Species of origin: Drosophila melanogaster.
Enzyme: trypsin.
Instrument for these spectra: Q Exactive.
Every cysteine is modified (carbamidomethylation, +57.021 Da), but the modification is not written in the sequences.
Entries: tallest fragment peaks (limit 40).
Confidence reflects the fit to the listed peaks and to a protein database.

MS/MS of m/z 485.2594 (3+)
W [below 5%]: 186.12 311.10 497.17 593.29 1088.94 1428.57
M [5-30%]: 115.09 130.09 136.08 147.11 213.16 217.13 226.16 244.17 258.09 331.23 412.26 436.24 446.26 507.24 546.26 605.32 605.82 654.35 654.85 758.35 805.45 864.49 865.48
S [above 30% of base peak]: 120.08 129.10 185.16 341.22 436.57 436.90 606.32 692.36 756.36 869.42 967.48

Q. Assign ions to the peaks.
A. y1 147.11, y2 244.17, y3 341.22, y4 412.26, y8 864.49, y11++ 605.32, y12+++ 436.24, y1-H2O 129.10, y1-NH3 130.09, y2-H2O 226.16, a2 217.13, imm F 120.08

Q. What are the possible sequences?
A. FPCGKPNLQAPPK [0.99]